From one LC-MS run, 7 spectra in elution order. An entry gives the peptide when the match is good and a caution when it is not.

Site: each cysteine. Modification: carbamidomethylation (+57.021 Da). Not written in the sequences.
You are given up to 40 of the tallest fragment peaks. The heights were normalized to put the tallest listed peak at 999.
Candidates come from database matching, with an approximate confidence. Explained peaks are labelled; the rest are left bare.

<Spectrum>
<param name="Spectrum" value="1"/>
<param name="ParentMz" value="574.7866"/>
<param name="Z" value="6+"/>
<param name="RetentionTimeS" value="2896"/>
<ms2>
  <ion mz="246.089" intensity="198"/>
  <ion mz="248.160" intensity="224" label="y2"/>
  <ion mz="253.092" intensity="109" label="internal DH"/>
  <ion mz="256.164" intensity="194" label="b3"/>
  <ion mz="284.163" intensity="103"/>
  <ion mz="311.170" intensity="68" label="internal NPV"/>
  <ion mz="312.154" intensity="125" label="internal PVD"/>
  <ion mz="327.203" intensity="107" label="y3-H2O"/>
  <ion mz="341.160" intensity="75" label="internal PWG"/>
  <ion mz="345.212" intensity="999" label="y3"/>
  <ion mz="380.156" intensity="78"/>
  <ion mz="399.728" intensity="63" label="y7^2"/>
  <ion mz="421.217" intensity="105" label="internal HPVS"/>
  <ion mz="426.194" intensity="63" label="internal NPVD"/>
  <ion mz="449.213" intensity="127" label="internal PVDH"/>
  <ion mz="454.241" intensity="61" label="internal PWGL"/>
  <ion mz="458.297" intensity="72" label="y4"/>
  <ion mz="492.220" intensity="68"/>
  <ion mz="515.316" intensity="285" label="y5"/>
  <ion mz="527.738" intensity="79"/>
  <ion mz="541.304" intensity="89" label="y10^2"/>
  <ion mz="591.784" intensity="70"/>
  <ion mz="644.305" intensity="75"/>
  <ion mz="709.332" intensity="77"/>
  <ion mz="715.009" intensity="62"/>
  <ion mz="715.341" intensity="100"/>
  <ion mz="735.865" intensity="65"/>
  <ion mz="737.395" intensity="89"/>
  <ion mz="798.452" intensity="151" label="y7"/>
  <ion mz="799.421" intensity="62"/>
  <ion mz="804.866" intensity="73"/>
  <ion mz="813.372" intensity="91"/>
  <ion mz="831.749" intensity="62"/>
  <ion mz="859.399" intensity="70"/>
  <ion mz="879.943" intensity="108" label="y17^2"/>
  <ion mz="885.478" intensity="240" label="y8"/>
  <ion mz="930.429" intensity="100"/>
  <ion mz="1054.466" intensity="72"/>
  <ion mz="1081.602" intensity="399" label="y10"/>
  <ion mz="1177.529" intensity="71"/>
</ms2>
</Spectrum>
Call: GVVM[Oxidation]NPVDHPHGGGEGKSGQGNPHPVSPWGLPTK picked at isotope +1
Posterior probability: 75%
Could also be: GVVM[Oxidation]N[Deamidated]PVDHPHGGGEGKSGQGNPHPVSPWGLPTK (prob. 5%); another sequence or form (prob. 20%)
The extra dalton could be deamidation or an isotope peak.

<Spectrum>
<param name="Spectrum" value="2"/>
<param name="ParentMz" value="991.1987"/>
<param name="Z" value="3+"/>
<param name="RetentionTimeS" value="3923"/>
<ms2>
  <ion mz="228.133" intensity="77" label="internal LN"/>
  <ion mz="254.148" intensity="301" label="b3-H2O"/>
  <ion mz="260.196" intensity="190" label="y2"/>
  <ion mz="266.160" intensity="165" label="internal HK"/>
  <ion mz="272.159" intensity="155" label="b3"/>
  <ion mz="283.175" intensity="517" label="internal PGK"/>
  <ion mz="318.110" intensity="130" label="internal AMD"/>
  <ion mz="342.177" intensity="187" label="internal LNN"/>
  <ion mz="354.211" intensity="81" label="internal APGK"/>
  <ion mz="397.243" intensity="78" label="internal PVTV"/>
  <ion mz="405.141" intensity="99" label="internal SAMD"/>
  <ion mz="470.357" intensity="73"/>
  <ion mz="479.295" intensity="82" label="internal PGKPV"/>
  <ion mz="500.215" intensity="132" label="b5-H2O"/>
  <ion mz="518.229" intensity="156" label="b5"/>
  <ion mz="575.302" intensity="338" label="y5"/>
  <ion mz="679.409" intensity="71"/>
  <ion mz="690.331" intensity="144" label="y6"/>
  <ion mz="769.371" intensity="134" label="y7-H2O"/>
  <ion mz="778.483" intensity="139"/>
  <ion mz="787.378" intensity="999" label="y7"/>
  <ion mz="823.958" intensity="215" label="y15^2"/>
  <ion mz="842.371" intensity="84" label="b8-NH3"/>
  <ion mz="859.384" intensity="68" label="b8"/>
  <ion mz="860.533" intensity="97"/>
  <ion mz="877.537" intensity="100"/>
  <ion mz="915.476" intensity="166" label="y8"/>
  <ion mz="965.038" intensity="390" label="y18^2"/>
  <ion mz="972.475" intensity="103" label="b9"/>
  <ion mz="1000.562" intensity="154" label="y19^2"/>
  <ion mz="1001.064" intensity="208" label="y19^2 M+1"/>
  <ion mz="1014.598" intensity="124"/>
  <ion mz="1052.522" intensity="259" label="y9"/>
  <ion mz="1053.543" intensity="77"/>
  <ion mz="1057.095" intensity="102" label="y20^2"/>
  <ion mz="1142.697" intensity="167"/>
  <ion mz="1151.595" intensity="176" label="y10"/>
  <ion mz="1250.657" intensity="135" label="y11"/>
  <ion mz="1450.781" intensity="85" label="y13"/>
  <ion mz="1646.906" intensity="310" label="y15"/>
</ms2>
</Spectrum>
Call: LSAMDLNNLAPGKPVTVVVHKPN[Deamidated]GEEIK
Posterior probability: 98%
Could also be: none in contention

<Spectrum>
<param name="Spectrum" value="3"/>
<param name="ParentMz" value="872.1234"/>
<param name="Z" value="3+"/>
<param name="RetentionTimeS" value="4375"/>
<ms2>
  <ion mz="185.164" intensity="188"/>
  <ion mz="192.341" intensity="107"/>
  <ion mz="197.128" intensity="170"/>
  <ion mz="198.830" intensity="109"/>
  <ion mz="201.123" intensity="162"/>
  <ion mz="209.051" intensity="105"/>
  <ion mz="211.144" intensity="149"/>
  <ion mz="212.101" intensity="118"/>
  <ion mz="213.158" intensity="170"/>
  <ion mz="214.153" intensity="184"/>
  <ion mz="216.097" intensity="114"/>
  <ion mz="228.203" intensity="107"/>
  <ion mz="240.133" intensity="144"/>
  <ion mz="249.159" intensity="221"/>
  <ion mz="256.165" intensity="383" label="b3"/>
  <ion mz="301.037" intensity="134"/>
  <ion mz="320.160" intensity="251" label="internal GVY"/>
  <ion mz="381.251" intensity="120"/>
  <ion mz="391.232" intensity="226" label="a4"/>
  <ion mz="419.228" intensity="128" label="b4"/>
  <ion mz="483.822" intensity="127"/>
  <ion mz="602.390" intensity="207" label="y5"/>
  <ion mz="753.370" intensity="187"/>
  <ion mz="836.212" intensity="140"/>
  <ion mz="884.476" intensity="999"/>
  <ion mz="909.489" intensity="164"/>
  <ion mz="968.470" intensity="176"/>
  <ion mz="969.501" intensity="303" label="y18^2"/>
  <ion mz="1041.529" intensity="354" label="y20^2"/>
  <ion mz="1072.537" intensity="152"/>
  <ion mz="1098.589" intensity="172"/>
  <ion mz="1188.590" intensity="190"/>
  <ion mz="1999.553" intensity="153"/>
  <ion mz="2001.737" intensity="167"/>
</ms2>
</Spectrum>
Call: VGVYIGSGIGGLGSIEHYHDVLKDK picked at isotope +1
Posterior probability: 60%
Could also be: another sequence or form (prob. 40%)

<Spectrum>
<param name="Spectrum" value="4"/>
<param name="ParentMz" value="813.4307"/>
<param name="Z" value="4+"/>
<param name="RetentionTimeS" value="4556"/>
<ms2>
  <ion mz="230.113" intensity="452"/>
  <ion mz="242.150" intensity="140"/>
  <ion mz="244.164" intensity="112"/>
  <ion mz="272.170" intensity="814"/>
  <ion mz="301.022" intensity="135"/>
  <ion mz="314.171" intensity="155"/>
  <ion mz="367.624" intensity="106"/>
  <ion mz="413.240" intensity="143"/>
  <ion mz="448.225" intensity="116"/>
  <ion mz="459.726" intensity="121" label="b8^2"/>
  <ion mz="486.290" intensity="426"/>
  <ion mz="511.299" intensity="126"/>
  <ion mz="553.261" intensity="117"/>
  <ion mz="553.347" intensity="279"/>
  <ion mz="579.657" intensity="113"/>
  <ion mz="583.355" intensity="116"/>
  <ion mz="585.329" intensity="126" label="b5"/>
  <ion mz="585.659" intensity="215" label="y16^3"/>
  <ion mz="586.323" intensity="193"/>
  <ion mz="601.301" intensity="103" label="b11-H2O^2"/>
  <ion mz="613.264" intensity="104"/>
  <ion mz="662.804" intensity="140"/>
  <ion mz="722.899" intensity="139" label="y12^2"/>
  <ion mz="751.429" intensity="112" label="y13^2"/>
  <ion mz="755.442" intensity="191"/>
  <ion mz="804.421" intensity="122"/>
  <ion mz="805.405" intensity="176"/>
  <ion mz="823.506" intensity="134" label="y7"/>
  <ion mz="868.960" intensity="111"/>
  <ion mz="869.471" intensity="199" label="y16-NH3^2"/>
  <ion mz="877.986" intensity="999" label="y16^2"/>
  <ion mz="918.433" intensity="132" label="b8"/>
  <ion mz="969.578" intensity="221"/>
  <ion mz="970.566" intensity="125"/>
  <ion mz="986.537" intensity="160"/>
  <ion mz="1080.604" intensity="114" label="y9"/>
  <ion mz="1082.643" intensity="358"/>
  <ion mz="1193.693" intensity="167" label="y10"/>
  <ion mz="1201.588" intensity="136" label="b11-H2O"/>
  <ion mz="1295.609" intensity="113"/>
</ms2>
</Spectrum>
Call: VRLTN[Deamidated]GM[Oxidation]EVTTYIPGVGHNLQEHSIVLVR picked at isotope +1
Posterior probability: 85%
Could also be: another sequence or form (prob. 15%)

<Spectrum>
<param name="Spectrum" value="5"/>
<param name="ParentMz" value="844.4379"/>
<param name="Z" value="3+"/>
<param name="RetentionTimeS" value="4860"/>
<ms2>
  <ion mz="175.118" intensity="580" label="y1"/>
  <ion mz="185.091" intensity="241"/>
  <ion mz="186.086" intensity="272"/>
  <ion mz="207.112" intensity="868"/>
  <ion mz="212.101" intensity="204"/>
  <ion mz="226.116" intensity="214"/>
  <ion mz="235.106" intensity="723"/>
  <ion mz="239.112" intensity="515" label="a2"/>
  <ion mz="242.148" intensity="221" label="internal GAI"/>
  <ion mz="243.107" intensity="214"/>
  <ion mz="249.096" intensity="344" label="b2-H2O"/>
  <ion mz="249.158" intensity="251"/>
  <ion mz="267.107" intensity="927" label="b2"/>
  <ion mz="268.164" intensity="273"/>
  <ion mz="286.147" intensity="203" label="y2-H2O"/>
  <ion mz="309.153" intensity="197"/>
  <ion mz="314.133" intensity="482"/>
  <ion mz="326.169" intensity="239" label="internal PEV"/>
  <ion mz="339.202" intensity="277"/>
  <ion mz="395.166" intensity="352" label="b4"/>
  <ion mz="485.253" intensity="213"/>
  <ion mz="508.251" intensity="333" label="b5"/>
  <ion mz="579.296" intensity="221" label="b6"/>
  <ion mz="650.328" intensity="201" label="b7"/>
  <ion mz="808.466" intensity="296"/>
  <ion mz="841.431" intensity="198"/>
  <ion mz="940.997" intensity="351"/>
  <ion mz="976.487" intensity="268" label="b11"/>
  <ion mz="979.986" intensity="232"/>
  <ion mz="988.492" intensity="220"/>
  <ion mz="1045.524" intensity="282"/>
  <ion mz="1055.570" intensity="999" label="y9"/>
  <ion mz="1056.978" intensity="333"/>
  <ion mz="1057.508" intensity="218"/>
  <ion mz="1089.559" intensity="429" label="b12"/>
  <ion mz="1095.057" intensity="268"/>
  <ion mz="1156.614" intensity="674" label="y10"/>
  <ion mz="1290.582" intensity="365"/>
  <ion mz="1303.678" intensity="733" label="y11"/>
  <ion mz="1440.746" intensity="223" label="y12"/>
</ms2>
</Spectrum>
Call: HEGAIAAPTAGLHFTPEVLAELER picked at isotope +2
Posterior probability: 90%
Could also be: none in contention

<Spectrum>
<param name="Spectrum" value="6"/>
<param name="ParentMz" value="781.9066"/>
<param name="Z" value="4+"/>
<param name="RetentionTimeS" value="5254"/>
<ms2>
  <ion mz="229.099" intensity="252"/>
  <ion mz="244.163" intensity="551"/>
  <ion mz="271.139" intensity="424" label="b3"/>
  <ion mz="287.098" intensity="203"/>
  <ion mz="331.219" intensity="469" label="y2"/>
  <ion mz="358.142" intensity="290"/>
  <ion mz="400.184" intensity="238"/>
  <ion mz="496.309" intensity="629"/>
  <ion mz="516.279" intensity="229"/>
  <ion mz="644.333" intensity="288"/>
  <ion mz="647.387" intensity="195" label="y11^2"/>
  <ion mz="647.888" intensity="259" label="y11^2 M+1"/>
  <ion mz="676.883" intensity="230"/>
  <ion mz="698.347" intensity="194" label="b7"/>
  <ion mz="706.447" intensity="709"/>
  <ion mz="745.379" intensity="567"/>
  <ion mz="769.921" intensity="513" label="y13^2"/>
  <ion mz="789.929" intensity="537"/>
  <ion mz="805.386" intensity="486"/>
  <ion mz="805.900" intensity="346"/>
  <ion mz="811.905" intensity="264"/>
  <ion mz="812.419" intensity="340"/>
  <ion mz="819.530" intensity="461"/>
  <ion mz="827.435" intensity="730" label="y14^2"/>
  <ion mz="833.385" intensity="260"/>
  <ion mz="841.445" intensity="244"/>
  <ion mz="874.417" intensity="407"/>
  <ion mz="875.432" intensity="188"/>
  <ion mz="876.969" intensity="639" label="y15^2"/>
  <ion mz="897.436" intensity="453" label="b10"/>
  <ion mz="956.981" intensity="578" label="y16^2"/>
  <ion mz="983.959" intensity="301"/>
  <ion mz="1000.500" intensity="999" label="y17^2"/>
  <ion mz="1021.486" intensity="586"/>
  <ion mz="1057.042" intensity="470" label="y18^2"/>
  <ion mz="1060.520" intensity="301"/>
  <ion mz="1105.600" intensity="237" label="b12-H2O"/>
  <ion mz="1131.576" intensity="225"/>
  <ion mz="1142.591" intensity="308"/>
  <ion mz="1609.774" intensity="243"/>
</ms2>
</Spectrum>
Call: AQAVQAEAAGILSCVDMNPILLKPEGDRR picked at isotope +2
Posterior probability: 90%
Could also be: none in contention

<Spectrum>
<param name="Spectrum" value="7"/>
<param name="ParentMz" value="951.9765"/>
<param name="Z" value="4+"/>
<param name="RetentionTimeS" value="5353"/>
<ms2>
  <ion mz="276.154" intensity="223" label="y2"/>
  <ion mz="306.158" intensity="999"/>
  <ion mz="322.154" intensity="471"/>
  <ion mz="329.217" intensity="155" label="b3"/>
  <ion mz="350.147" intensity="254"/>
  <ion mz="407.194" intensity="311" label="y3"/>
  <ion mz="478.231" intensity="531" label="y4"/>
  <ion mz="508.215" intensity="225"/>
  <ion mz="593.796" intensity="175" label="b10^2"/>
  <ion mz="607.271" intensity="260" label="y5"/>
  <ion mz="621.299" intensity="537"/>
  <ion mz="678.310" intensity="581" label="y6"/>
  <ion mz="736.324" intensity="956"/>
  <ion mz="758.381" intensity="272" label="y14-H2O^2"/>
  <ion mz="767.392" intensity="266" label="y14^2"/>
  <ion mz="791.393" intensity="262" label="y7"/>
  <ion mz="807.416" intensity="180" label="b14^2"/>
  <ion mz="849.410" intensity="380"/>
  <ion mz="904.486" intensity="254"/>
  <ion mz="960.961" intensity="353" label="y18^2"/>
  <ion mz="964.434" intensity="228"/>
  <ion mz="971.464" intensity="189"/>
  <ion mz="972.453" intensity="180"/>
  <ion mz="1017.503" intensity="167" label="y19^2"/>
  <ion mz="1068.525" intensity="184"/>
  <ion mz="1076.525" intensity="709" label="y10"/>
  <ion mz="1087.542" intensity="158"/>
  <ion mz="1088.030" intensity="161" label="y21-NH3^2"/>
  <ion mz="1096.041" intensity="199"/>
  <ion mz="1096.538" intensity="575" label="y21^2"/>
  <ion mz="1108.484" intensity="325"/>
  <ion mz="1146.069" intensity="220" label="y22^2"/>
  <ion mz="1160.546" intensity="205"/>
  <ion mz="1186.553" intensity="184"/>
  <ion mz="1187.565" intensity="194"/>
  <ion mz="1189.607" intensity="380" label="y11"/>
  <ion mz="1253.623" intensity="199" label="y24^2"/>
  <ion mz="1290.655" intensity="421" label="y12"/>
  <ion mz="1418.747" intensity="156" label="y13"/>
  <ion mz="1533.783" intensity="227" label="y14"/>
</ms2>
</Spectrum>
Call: LSKPCQNKTEISQVGTISANN[Deamidated]DKTIGDLIAEAMEK
Posterior probability: 70%
Could also be: LSKPCQNKTEISQVGTISAN[Deamidated]NDKTIGDLIAEAMEK (prob. 25%)
Same sequence; the site is what is uncertain.

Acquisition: The biological source of the sample is Nitrospira moscoviensis. The digesting enzyme was trypsin. Instrument of acquisition: Q Exactive.